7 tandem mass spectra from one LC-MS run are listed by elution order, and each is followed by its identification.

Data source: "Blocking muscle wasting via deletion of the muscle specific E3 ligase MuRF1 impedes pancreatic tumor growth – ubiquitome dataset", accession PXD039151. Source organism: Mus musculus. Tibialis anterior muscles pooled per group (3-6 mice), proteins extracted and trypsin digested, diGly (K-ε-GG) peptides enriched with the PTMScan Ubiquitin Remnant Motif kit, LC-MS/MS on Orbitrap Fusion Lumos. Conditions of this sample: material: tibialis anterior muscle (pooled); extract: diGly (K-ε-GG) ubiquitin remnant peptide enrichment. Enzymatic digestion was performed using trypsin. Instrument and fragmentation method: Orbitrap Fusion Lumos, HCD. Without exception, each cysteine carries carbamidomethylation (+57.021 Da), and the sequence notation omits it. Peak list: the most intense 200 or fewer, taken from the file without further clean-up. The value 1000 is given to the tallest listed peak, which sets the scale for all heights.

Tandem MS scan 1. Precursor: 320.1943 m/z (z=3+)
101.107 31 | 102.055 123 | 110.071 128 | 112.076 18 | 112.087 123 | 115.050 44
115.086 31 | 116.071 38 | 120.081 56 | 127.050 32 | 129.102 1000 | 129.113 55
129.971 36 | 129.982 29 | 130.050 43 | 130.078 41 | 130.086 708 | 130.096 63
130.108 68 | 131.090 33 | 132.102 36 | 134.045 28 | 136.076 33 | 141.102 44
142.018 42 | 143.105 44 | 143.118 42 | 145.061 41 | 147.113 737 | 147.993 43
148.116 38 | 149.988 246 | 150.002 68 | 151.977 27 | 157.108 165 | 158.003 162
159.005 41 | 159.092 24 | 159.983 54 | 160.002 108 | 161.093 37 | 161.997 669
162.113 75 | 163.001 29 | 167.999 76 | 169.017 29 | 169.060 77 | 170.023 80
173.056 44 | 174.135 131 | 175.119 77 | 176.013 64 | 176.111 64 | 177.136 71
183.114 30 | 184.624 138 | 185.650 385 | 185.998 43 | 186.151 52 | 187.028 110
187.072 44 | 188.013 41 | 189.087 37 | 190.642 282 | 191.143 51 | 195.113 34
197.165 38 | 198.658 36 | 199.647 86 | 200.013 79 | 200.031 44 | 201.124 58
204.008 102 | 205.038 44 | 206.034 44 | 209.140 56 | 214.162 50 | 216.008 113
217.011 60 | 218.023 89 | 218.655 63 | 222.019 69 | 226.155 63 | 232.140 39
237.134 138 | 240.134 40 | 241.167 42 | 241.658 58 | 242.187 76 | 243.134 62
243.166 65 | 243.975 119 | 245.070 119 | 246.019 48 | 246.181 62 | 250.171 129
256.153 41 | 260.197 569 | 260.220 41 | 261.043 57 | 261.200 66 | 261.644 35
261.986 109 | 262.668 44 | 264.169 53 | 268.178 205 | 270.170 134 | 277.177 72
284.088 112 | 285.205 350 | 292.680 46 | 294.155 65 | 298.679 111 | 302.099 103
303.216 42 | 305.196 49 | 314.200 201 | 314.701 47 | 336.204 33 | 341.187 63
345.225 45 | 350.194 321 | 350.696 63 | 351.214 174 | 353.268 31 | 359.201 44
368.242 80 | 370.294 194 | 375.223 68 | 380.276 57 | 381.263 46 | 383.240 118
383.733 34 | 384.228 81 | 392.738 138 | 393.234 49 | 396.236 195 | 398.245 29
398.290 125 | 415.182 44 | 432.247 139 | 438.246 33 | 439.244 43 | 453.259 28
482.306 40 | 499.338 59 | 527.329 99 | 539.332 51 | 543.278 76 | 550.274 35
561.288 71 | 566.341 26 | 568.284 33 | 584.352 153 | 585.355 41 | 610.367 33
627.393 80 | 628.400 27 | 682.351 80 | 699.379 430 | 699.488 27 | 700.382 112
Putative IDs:
1. RKLEGDLK [0.99]
Matched intensity: 46%
Observed mass: 957.561 Da
Ions assigned:
147.113	y1 +K
260.197	y2 +L
375.223	y3 +D
432.247	y4 +G
561.288	y5 +E
285.205	b2 +RK
143.105	b2^2+
398.290	b3 +L
199.647	b3^2+
527.329	b4 +E
264.169	b4^2+
584.352	b5 +G
292.680	b5^2+
699.379	b6 +D
350.194	b6^2+
129.102	y1-18
130.086	y1-17
242.187	y2-18
243.166	y2-17
543.278	y5-18
392.738	y7-18^2+
268.178	b2-17
380.276	b3-18
381.263	b3-17
190.642	b3-18^2+
566.341	b5-18
682.351	b6-17
341.187	b6-18^2+
129.113	a1
370.294	a3
499.338	a4
284.088	internal-EGD-18
302.099	internal-EGD
415.182	internal-LEGD
101.107	imm(K)
102.055	imm(E)
112.087	imm(R-17)
131.090	y1-17 isotope
148.116	y1 isotope
191.143	b3-18^2+ isotope
261.200	y2 isotope
350.696	b6^2+ isotope
585.355	b5 isotope
700.382	b6 isotope

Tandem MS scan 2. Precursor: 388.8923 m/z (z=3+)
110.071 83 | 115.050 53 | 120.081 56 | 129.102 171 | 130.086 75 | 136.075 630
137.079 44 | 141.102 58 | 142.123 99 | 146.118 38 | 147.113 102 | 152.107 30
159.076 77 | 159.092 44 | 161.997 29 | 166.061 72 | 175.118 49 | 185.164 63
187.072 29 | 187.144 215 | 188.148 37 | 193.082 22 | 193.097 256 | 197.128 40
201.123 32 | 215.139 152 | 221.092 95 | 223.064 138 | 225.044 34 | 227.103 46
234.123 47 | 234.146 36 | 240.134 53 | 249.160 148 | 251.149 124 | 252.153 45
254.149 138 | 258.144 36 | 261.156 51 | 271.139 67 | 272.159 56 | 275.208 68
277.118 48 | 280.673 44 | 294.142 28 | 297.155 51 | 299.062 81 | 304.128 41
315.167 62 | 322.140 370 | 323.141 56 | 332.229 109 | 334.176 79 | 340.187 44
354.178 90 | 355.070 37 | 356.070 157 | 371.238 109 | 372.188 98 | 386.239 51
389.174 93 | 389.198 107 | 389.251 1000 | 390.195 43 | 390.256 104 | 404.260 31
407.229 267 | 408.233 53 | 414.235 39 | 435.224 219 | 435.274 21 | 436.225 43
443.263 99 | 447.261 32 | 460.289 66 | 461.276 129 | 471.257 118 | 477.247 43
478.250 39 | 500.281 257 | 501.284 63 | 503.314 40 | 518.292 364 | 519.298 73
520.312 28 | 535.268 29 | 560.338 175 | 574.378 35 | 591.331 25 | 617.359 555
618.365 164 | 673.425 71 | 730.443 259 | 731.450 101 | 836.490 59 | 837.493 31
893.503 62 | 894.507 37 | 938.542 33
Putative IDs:
1. ITGYIVEK(+114.04)K [0.99]
Matched intensity: 48%
Observed mass: 1163.655 Da
Ions assigned:
147.113	y1 +K
518.292	y3 +EK(+114.04)
617.359	y4 +V
730.443	y5 +I
893.503	y6 +Y
447.261	y6^2+
215.139	b2 +IT
272.159	b3 +G
435.224	b4 +Y
129.102	y1-18
130.086	y1-17
371.238	y2-18
500.281	y3-18
197.128	b2-18
254.149	b3-18
187.144	a2
407.229	a4
304.128	internal-TGY-18
322.140	internal-TGY
334.176	internal-GYI
471.257	internal-VEK(+114.04)
136.075	imm(Y)
137.079	imm(Y) isotope
188.148	a2 isotope
323.141	internal-TGY isotope
408.233	a4 isotope
436.225	b4 isotope
501.284	y3-18 isotope
519.298	y3 isotope
618.365	y4 isotope
731.450	y5 isotope
894.507	y6 isotope

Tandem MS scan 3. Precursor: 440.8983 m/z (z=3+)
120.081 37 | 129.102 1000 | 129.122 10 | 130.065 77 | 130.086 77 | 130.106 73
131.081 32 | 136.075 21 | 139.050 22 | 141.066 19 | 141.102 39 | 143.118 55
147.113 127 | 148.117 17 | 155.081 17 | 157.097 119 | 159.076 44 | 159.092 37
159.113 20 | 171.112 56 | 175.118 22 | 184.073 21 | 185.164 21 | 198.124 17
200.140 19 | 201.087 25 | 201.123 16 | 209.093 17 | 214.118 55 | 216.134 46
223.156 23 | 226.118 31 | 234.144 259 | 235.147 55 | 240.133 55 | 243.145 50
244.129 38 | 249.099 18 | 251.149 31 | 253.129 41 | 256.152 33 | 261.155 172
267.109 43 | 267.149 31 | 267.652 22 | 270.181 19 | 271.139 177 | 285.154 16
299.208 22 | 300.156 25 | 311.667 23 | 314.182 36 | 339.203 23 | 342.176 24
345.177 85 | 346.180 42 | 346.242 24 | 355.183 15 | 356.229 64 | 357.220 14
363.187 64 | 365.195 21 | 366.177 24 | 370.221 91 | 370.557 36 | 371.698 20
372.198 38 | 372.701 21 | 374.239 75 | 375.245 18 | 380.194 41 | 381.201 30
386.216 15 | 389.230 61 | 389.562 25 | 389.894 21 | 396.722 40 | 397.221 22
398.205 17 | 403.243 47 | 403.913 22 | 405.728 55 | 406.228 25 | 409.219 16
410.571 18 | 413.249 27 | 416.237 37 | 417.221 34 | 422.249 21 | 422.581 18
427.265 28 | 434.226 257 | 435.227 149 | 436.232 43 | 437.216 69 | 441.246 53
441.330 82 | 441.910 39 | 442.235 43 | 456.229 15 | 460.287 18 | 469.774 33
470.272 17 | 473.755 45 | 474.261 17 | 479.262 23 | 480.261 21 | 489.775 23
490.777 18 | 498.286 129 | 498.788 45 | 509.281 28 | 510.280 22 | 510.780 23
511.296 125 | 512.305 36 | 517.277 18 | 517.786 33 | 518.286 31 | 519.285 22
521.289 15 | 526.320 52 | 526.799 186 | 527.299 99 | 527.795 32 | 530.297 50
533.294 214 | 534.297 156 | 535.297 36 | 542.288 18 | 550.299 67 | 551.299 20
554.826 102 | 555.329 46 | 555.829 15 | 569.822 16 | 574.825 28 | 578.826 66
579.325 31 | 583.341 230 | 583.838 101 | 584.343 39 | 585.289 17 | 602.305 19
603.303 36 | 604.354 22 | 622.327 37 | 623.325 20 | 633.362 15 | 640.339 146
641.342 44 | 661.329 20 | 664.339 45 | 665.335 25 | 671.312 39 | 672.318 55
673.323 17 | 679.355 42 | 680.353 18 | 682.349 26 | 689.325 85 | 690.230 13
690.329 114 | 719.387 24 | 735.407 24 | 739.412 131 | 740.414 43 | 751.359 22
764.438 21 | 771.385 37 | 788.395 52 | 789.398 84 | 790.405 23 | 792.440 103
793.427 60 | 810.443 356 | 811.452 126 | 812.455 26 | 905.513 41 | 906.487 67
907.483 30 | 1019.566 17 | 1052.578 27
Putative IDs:
1. GTEKWSVVAESK [0.99]
Matched intensity: 31%
Observed mass: 1319.673 Da
Ions assigned:
147.113	y1 +K
234.144	y2 +S
363.187	y3 +E
434.226	y4 +A
533.294	y5 +V
267.149	y5^2+
719.387	y7 +SV
159.076	b2 +GT
689.325	b6
788.395	b7 +V
129.102	y1-18
130.086	y1-17
216.134	y2-18
345.177	y3-18
141.066	b2-18
398.205	b4-18
671.312	b6-18
131.081	a2
661.329	a6
270.181	internal-VVA
300.156	internal-VAE
159.092	imm(W)
148.117	y1 isotope
235.147	y2 isotope
267.652	y5^2+ isotope
346.180	y3-18 isotope
435.227	y4 isotope
436.232	y4 2nd isotope
534.297	y5 isotope
535.297	y5 2nd isotope

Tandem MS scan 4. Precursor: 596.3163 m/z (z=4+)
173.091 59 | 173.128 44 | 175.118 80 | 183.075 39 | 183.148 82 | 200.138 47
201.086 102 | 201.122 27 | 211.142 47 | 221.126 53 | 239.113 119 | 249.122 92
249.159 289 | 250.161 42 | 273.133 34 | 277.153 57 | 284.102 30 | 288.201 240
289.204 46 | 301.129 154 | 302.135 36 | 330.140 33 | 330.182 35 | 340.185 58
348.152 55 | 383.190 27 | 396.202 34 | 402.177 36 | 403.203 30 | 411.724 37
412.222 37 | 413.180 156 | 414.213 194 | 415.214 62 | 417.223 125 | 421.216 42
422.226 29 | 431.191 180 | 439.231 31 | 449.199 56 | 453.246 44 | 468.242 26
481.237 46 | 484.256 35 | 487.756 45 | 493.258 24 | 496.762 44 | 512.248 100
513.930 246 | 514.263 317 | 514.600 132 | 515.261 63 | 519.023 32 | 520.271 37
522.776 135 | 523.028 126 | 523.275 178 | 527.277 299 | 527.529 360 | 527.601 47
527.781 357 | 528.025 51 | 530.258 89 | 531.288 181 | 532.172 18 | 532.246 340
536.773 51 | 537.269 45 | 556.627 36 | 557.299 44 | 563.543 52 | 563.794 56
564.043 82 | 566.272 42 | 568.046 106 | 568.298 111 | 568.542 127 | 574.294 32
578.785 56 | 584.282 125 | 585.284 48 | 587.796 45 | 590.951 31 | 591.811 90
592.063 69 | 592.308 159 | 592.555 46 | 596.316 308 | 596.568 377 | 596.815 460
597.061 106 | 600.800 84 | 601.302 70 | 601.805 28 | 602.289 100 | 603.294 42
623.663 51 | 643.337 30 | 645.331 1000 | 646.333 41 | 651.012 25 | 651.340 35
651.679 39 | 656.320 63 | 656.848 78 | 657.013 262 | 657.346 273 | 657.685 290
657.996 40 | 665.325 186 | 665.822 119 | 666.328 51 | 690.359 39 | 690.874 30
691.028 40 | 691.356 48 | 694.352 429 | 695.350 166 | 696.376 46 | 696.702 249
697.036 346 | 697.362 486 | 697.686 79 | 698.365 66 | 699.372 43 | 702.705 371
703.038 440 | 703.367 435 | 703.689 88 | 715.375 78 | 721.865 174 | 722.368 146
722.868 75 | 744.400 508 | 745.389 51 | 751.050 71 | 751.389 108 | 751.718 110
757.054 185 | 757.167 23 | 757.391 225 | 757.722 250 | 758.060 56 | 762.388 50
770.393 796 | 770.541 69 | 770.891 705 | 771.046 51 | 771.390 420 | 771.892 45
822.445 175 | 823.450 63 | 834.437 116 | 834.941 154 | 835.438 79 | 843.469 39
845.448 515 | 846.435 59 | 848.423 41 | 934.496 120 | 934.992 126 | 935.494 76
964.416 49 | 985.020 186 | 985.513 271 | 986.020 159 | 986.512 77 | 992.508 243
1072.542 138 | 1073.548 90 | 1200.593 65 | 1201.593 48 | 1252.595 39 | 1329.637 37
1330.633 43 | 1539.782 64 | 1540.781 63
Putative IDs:
1. IYHTSIKPLEQSYKYNELR [0.99]
Matched intensity: 65%
Observed mass: 2381.236 Da
Ions assigned:
175.118	y1 +R
288.201	y2 +L
531.288	y4 +NE
694.352	y5 +Y
822.445	y6 +K
411.724	y6^2+
985.513	y7 +Y
493.258	y7^2+
1072.542	y8 +S
536.773	y8^2+
1200.593	y9 +Q
600.800	y9^2+
1329.637	y10 +E
665.325	y10^2+
721.865	y11^2+ +L
1539.782	y12 +P
770.393	y12^2+
513.930	y12^3+
834.437	y13^2+ +K
556.627	y13^3+
934.496	y15^2+ +SI
985.020	y16^2+ +T
657.013	y16^3+
702.705	y17^3+ +H
527.277	y17^4+
757.054	y18^3+ +Y
568.046	y18^4+
277.153	b2 +IY
414.213	b3 +H
602.289	b5 +TS
715.375	b6 +I
843.469	b7 +K
514.263	y4-17
484.256	y7-18^2+
656.320	y10-18^2+
396.202	b3-18
584.282	b5-18
697.362	b6-18
690.359	b12-18^2+
249.159	a2
574.294	a5
591.811	p-18^4+
592.063	p-17^4+
596.316	p^4+
173.128	internal-SI-28
183.148	internal-PL-28
201.122	internal-SI
211.142	internal-PL
239.113	internal-HT
273.133	internal-YH-28
301.129	internal-YH
340.185	internal-PLE
402.177	internal-YHT
439.231	internal-HTSI
468.242	internal-PLEQ
250.161	a2 isotope
289.204	y2 isotope
302.135	internal-YH isotope
412.222	y6^2+ isotope
415.214	b3 isotope
527.529	y17^4+ isotope
527.781	y17^4+ 2nd isotope
568.298	y18^4+ isotope
585.284	b5-18 isotope
596.568	p^4+ isotope
596.815	p^4+ 2nd isotope
597.061	p^4+ 3rd isotope
601.302	y9^2+ isotope
601.805	y9^2+ 2nd isotope
603.294	b5 isotope
657.346	y16^3+ isotope
657.685	y16^3+ 2nd isotope
665.822	y10^2+ isotope
666.328	y10^2+ 2nd isotope
695.350	y5 isotope
698.365	b6-18 isotope
699.372	b6-18 2nd isotope
703.038	y17^3+ isotope
703.367	y17^3+ 2nd isotope
722.368	y11^2+ isotope
722.868	y11^2+ 2nd isotope
757.391	y18^3+ isotope
757.722	y18^3+ 2nd isotope
758.060	y18^3+ 3rd isotope
770.891	y12^2+ isotope
771.390	y12^2+ 2nd isotope
771.892	y12^2+ 3rd isotope
823.450	y6 isotope
834.941	y13^2+ isotope
835.438	y13^2+ 2nd isotope
934.992	y15^2+ isotope
935.494	y15^2+ 2nd isotope
986.512	y7 isotope
1073.548	y8 isotope
1201.593	y9 isotope
1330.633	y10 isotope
1540.781	y12 isotope
Likely also present: EAFTVIDQNR (2+), giving b2 201.086, b3 348.152, b4 449.199, y4 532.246, y5 645.331, y6 744.400, y7 845.448, y8 992.508

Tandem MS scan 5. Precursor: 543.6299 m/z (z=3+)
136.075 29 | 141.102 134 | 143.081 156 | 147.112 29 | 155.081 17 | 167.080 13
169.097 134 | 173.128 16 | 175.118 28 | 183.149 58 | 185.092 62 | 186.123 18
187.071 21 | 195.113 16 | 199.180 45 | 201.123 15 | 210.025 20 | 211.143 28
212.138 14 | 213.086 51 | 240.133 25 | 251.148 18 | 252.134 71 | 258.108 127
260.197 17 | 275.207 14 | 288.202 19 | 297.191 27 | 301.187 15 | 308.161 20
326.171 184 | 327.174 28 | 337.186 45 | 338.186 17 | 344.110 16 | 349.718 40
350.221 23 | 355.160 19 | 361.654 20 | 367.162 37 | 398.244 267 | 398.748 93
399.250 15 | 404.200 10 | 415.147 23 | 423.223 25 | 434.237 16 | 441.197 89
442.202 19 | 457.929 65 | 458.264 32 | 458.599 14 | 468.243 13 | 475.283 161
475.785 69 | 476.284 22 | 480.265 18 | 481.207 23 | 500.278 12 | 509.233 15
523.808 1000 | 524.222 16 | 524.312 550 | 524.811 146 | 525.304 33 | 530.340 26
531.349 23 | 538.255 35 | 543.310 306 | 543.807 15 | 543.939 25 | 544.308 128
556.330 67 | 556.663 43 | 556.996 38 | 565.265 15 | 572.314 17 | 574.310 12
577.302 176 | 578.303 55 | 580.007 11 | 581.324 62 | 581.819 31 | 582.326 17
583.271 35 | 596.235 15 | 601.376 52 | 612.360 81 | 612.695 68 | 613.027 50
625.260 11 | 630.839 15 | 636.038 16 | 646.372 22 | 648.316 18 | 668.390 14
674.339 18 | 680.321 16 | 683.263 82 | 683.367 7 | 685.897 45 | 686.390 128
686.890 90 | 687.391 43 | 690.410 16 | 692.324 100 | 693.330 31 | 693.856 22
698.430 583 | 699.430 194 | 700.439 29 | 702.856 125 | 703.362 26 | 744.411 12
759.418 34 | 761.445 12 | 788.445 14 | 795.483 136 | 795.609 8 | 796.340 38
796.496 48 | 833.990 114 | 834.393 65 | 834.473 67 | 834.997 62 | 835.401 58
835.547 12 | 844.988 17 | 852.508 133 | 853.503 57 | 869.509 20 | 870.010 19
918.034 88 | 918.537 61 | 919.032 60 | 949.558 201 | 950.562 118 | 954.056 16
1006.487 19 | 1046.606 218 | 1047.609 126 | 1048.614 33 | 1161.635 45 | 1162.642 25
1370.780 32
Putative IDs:
1. AADPIDPPGPPAK(+114.04)IR [0.99]
Matched intensity: 66%
Observed mass: 1627.868 Da
Ions assigned:
175.118	y1 +R
288.202	y2 +I
530.340	y3 +K(+114.04)
601.376	y4 +A
698.430	y5 +P
349.718	y5^2+
795.483	y6 +P
398.244	y6^2+
852.508	y7 +G
949.558	y8 +P
475.283	y8^2+
1046.606	y9 +P
523.808	y9^2+
1161.635	y10 +D
581.324	y10^2+
686.390	y12^2+ +PI
457.929	y12^3+
143.081	b2 +AA
258.108	b3 +D
355.160	b4 +P
468.243	b5 +I
583.271	b6 +D
680.321	b7 +P
834.393	b9 +PG
572.314	y10-18^2+
565.265	b6-18
141.102	internal-PA-28
155.081	internal-PG
169.097	internal-PA
183.149	internal-PI-28
185.092	internal-DP-28
187.071	internal-AD
195.113	internal-PP
211.143	internal-PI
213.086	internal-DP
252.134	internal-PPG
326.171	internal-DPI
367.162	internal-DPPG
423.223	internal-PIDP
441.197	internal-DPID
327.174	internal-DPI isotope
350.221	y5^2+ isotope
398.748	y6^2+ isotope
399.250	y6^2+ 2nd isotope
442.202	internal-DPID isotope
458.264	y12^3+ isotope
458.599	y12^3+ 2nd isotope
475.785	y8^2+ isotope
476.284	y8^2+ 2nd isotope
524.312	y9^2+ isotope
524.811	y9^2+ 2nd isotope
686.890	y12^2+ isotope
687.391	y12^2+ 2nd isotope
699.430	y5 isotope
700.439	y5 2nd isotope
835.401	b9 isotope
950.562	y8 isotope
1047.609	y9 isotope
1048.614	y9 2nd isotope
1162.642	y10 isotope

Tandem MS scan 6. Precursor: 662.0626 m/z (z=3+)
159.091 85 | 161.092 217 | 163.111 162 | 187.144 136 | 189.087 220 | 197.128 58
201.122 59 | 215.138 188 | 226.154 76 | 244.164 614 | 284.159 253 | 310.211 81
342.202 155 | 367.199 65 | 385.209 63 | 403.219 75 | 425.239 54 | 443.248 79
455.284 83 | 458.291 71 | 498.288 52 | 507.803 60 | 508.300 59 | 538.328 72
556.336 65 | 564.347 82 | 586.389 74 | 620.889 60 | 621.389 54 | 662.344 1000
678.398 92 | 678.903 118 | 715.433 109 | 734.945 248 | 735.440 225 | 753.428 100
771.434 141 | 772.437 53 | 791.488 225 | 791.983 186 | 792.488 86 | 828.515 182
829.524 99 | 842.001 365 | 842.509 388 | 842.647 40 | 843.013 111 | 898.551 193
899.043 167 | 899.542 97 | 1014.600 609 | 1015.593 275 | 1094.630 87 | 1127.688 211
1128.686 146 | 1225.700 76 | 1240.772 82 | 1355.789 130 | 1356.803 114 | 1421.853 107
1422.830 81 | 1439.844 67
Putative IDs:
1. TSLTLLDLIWLEKTIPK [0.99]
Matched intensity: 69%
Observed mass: 1983.166 Da
Ions assigned:
244.164	y2 +PK
458.291	y4 +TI
586.389	y5 +K
715.433	y6 +E
828.515	y7 +L
1014.600	y8 +W
507.803	y8^2+
1127.688	y9 +I
564.347	y9^2+
1240.772	y10 +L
620.889	y10^2+
1355.789	y11 +D
678.398	y11^2+
734.945	y12^2+ +L
791.488	y13^2+ +L
842.001	y14^2+ +T
898.551	y15^2+ +L
189.087	b2 +TS
403.219	b4 +LT
226.154	y2-18
284.159	b3-18
385.209	b4-18
498.288	b5-18
161.092	a2
187.144	internal-LT-28
197.128	internal-LT-18
201.122	internal-SL
215.138	internal-LT
342.202	internal-LLD
443.248	internal-TLLD
455.284	internal-LLDL
159.091	imm(W)
508.300	y8^2+ isotope
621.389	y10^2+ isotope
678.903	y11^2+ isotope
791.983	y13^2+ isotope
792.488	y13^2+ 2nd isotope
829.524	y7 isotope
842.509	y14^2+ isotope
843.013	y14^2+ 2nd isotope
1128.686	y9 isotope
1356.803	y11 isotope

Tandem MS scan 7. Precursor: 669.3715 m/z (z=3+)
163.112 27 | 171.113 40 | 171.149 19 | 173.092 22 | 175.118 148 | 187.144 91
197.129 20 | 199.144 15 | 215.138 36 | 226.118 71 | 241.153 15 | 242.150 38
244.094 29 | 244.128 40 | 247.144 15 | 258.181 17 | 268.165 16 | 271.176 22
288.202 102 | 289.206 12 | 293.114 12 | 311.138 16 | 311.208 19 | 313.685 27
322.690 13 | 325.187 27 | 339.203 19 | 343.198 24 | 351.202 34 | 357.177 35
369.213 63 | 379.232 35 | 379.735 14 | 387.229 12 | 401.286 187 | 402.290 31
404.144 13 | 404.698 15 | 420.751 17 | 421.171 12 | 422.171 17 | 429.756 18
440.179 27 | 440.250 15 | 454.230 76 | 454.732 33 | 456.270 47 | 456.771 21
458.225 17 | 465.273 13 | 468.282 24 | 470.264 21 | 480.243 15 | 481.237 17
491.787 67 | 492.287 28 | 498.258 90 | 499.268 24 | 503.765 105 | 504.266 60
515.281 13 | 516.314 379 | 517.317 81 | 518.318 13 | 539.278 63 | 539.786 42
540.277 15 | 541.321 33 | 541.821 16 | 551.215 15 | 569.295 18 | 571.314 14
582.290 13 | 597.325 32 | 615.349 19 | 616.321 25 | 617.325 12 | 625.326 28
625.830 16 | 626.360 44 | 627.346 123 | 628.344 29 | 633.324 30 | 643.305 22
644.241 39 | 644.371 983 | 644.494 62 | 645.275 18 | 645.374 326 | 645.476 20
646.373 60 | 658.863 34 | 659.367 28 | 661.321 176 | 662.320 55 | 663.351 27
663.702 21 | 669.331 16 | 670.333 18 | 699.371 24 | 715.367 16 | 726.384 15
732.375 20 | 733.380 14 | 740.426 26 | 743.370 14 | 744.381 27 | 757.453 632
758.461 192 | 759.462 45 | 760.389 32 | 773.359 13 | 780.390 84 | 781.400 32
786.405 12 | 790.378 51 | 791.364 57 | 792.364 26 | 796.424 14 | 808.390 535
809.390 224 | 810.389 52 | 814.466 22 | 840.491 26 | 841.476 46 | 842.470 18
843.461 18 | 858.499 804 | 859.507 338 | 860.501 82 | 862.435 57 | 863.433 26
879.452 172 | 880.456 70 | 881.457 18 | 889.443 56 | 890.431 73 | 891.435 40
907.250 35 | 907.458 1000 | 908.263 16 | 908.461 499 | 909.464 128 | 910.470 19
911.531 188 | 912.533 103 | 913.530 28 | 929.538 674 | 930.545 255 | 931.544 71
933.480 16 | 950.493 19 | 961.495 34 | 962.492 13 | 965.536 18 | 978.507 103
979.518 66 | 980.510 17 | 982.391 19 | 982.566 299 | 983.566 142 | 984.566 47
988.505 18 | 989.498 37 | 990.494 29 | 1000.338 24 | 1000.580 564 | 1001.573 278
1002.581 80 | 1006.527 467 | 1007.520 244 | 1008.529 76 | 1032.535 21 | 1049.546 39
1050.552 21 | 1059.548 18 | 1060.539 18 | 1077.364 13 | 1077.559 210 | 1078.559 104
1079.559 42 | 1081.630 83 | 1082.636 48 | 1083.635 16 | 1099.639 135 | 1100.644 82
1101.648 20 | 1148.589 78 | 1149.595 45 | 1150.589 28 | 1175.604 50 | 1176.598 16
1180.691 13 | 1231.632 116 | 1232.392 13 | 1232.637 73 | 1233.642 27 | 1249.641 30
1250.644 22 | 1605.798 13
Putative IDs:
1. DKFARLSQMATILNLER [0.90]
Matched intensity: 41%
Observed mass: 2005.093 Da
Ions assigned:
175.118	y1 +R
644.371	y5
322.690	y5^2+
757.453	y6 +I
379.232	y6^2+
858.499	y7 +T
429.756	y7^2+
929.538	y8 +A
465.273	y8^2+
244.128	b2 +DK
1077.559	b9
539.278	b9^2+
1148.589	b10 +A
1249.641	b11 +T
625.326	b11^2+
626.360	y5-18
627.346	y5-17
313.685	y5-18^2+
740.426	y6-17
840.491	y7-18
841.476	y7-17
420.751	y7-18^2+
911.531	y8-18
456.270	y8-18^2+
226.118	b2-18
1059.548	b9-18
1060.539	b9-17
1231.632	b11-18
616.321	b11-18^2+
843.461	b15-17^2+
663.351	p-18^3+
173.092	internal-AT
187.144	internal-TI-28
197.129	internal-TI-18
215.138	internal-TI
357.177	internal-NLE
379.735	y6^2+ isotope
456.771	y8-18^2+ isotope
625.830	b11^2+ isotope
628.344	y5-17 isotope
645.374	y5 isotope
646.373	y5 2nd isotope
758.461	y6 isotope
759.462	y6 2nd isotope
859.507	y7 isotope
912.533	y8-18 isotope
913.530	y8-18 2nd isotope
930.545	y8 isotope
931.544	y8 2nd isotope
1078.559	b9 isotope
1079.559	b9 2nd isotope
1149.595	b10 isotope
1150.589	b10 2nd isotope
1232.637	b11-18 isotope
1233.642	b11-18 2nd isotope
1250.644	b11 isotope